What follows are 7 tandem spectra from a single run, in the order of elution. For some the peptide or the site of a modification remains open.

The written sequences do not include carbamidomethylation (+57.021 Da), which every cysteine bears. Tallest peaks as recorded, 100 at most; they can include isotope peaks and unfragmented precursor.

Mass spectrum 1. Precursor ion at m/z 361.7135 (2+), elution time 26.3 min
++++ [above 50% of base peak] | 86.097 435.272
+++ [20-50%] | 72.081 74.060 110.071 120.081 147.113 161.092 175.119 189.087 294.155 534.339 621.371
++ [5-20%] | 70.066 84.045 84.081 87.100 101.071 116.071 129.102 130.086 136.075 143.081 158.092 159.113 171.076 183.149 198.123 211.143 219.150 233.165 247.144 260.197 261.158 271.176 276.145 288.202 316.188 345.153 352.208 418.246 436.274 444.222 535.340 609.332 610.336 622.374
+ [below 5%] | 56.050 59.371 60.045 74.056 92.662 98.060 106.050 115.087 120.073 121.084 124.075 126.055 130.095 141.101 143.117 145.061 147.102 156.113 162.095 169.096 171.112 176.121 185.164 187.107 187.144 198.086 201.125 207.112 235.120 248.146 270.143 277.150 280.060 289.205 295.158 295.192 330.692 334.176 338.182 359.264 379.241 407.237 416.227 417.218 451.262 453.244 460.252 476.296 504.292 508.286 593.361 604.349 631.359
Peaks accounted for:
m/z 86.097: immonium L/I
m/z 72.081: immonium V
m/z 294.155: int(GVH)
m/z 110.071: immonium H
m/z 70.066: immonium P
m/z 609.332: y6
m/z 316.188: y3
m/z 87.100: immonium L/I 13C
m/z 610.336: y6 13C
m/z 476.296: a5
m/z 143.117: a2
m/z 60.045: immonium S
m/z 171.112: b2
m/z 295.158: int(GVH) 13C
m/z 407.237: b4
m/z 379.241: a4
m/z 106.050: y1
m/z 504.292: b5
m/z 201.125: y2-H2O
m/z 453.244: y4
Rank 1: LGVHPLS
How sure: low, 60%
Alternative assignments: none close

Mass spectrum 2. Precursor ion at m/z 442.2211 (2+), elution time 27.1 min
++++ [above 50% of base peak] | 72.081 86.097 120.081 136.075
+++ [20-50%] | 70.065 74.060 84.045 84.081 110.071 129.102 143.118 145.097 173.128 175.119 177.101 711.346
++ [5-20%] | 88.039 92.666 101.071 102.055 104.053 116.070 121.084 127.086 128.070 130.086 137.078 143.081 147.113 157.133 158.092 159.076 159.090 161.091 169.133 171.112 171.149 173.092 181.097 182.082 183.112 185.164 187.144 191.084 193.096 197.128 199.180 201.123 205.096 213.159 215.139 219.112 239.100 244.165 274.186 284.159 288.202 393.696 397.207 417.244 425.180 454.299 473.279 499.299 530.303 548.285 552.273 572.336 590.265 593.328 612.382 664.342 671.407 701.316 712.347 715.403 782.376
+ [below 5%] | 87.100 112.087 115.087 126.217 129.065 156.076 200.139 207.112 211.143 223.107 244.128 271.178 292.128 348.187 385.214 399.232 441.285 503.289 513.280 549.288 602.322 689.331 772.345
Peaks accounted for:
m/z 86.097: immonium L/I
m/z 136.075: immonium Y
m/z 175.119: y1
m/z 145.097: a2
m/z 84.045: immonium E-H2O
m/z 74.060: a1
m/z 711.346: y5
m/z 548.285: y4
m/z 288.202: y2
m/z 173.092: b2
m/z 102.055: immonium E
m/z 158.092: y1-NH3
m/z 104.053: immonium M
m/z 712.347: y5 13C
m/z 417.244: y3
m/z 137.078: immonium Y 13C
m/z 271.178: y2-NH3
m/z 549.288: y4 13C
m/z 112.087: immonium R-NH3
m/z 399.232: y3-H2O
m/z 87.100: immonium L/I 13C
Rank 1: TAYMELR
How sure: fairly high, 95%
Alternative assignments: none close
PTMs: none | Error: +0.8 ppm | Termini: one end was not made by the enzyme | Residues whose order the peaks leave open: T1-A2

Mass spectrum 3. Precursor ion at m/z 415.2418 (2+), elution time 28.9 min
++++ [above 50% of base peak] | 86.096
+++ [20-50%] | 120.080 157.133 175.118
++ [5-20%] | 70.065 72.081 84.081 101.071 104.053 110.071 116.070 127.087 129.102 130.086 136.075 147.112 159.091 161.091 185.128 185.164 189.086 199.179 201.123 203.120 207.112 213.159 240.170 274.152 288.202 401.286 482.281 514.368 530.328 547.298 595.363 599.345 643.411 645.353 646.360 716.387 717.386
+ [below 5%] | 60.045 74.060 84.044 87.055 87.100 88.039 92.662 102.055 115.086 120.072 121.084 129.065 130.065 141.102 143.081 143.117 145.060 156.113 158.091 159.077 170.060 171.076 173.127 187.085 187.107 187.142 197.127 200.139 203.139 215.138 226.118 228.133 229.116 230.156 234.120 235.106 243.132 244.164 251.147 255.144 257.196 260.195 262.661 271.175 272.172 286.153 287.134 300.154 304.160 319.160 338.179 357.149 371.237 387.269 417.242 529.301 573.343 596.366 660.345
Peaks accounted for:
m/z 86.096: immonium L/I
m/z 175.118: y1
m/z 157.133: a2
m/z 645.353: y5
m/z 185.128: b2
m/z 530.328: y4
m/z 646.360: y5 13C
m/z 417.242: y3
m/z 102.055: immonium E
m/z 84.044: immonium E-H2O
m/z 300.154: b3
m/z 87.100: immonium L/I 13C
m/z 304.160: y2
m/z 287.134: y2-NH3
m/z 286.153: y2-H2O
m/z 158.091: y1-NH3
m/z 88.039: immonium D
Rank 1: ALDLLER
How sure: low, 60%
Alternative assignments: LADLIER - very low, 35%

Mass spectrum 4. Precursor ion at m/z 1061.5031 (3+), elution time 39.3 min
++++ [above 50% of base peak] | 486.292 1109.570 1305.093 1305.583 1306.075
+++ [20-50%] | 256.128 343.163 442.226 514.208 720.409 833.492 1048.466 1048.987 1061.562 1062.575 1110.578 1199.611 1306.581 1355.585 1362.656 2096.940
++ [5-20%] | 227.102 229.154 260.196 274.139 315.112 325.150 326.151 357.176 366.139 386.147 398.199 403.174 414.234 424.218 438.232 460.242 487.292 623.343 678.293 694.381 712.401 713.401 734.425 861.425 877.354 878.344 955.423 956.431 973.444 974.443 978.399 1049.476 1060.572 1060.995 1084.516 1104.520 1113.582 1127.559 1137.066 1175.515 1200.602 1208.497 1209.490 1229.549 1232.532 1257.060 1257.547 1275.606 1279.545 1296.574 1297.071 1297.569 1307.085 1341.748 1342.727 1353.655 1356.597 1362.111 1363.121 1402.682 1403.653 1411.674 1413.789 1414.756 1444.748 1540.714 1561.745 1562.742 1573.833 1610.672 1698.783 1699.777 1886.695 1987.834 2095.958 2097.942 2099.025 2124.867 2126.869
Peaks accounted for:
m/z 1305.583: y22-NH3²⁺
m/z 1306.075: y22-NH3²⁺ 13C
m/z 1305.093: y22-H2O²⁺
m/z 1306.581: y22-NH3²⁺ 13C2
m/z 2096.940: y17
m/z 1048.987: y17²⁺
m/z 1362.656: y23²⁺
m/z 2097.942: y17 13C
m/z 1307.085: y22-NH3²⁺ 13C3
m/z 1444.748: y12
m/z 1403.653: y24-NH3²⁺
m/z 260.196: y2
m/z 1084.516: y18²⁺
m/z 438.232: b4-H2O
m/z 1353.655: y23-H2O²⁺
m/z 357.176: b3
m/z 460.242: int(ETKT)
Rank 1: NIEVPETKTASFECEVSHFNVPSMWLK as its M+3 isotope
How sure: very low, 20%
Alternative assignments: N[+0.9840]IEVPETKTASFECEVSHFNVPSMWLK as its M+2 isotope - very low, 5%

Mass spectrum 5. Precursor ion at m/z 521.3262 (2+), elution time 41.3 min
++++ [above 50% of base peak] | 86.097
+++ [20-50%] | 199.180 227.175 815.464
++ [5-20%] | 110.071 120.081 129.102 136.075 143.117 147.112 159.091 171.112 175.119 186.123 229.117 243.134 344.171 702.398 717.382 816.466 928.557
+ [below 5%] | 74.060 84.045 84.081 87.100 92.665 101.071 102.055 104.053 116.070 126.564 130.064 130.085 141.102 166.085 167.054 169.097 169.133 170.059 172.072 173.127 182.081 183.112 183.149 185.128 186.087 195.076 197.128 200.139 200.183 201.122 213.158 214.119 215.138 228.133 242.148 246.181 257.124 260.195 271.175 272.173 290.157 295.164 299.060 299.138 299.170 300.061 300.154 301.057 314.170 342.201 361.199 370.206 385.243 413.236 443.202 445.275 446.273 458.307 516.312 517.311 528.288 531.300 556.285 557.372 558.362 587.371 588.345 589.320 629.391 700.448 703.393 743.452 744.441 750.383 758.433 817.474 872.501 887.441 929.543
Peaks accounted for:
m/z 86.097: immonium L/I
m/z 199.180: a2
m/z 815.464: y7
m/z 227.175: b2
m/z 159.091: immonium W
m/z 816.466: y7 13C
m/z 147.112: y1
m/z 702.398: y6
m/z 928.557: y8
m/z 129.102: y1-H2O
m/z 87.100: immonium L/I 13C
m/z 446.273: y3
m/z 200.183: a2 13C
m/z 84.081: immonium K-NH3
m/z 200.139: int(LN-CO)
m/z 257.124: int(NAA)
m/z 299.170: int(LNA)
m/z 260.195: y2
m/z 370.206: int(LNAA)
m/z 130.085: y1-NH3
m/z 228.133: int(LN)
m/z 588.345: y5
m/z 443.202: int(NAAW)
m/z 186.087: int(NA)
m/z 517.311: y4
m/z 817.474: y7 13C2
Rank 1: ILLNAAWLK
How sure: high, 99%
Alternative assignments: none close
PTMs: none | Error: -0.4 ppm | Termini: one end was not made by the enzyme | Residues whose order the peaks leave open: none

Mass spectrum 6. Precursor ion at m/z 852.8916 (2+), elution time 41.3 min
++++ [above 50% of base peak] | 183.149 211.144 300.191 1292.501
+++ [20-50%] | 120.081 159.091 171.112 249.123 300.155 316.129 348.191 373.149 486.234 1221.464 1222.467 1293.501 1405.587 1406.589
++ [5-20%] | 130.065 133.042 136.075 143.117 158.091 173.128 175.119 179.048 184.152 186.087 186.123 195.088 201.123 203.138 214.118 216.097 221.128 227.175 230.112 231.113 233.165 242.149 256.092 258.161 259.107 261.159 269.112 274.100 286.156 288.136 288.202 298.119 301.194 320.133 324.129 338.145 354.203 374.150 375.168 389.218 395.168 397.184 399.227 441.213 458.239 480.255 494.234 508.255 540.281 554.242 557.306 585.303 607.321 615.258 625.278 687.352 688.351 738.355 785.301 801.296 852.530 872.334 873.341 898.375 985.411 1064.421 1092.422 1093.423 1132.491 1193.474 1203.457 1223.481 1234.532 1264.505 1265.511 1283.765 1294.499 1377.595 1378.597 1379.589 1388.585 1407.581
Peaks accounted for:
m/z 300.191: y3
m/z 1292.501: b12
m/z 1405.587: b13
m/z 1293.501: b12 13C
m/z 1406.589: b13 13C
m/z 120.081: immonium F
m/z 1221.464: b11
m/z 1222.467: b11 13C
m/z 203.138: y2
m/z 395.168: int(GHEA)
m/z 1377.595: a13
m/z 324.129: int(GHE)
m/z 1294.499: b12 13C2
m/z 1092.422: b10
m/z 1064.421: a10
m/z 301.194: y3 13C
m/z 1264.505: a12
m/z 274.100: b3
m/z 256.092: b3-H2O
m/z 1407.581: b13 13C2
m/z 288.136: int(MVG)
m/z 1378.597: a13 13C
m/z 1093.423: b10 13C
m/z 1193.474: a11
m/z 1265.511: a12 13C
m/z 1223.481: b11 13C2
m/z 338.145: int(HEA)
m/z 1203.457: b11-H2O
m/z 133.042: immonium C(cam)
m/z 1379.589: a13 13C2
m/z 320.133: int(HEA-H2O)
Rank 1: GDTFSCMVGHEALPLA
How sure: medium, 75%
Alternative assignments: none close

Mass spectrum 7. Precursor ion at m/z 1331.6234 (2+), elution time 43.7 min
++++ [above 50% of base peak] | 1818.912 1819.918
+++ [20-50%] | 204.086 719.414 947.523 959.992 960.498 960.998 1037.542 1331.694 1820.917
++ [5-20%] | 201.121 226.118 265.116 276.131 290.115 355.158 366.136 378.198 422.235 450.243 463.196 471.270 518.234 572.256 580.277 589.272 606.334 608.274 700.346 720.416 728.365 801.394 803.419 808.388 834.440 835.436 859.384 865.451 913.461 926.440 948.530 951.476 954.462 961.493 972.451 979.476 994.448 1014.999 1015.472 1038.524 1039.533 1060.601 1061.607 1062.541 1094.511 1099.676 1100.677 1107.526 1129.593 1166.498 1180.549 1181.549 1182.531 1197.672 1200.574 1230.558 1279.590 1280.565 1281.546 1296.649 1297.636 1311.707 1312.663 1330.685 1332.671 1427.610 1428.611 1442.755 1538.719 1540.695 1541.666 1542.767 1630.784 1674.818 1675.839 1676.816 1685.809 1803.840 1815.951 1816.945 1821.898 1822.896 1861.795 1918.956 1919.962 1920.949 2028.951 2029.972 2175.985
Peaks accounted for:
m/z 1427.610: y14
m/z 1540.695: y15
m/z 994.448: y10
m/z 808.388: y8
m/z 608.274: y6
m/z 1428.611: y14 13C
m/z 1166.498: y12
m/z 700.346: b6-H2O
Rank 1: DTLRTMGMVDIFNGDADLSGMTGSR as its M+2 isotope
How sure: fairly high, 90%
Alternative assignments: none close
PTMs: none | Residues whose order the peaks leave open: D1-D10, F12-N13, G14-D15, A16-D17, L18-S19, G20-R25

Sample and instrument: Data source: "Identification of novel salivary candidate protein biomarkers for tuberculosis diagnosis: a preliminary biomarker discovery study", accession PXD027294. Sample organism: Homo sapiens. Sample conditions: material: saliva. Peptides were generated by digestion with trypsin. Fragment spectra were generated by HCD and measured on Q Exactive.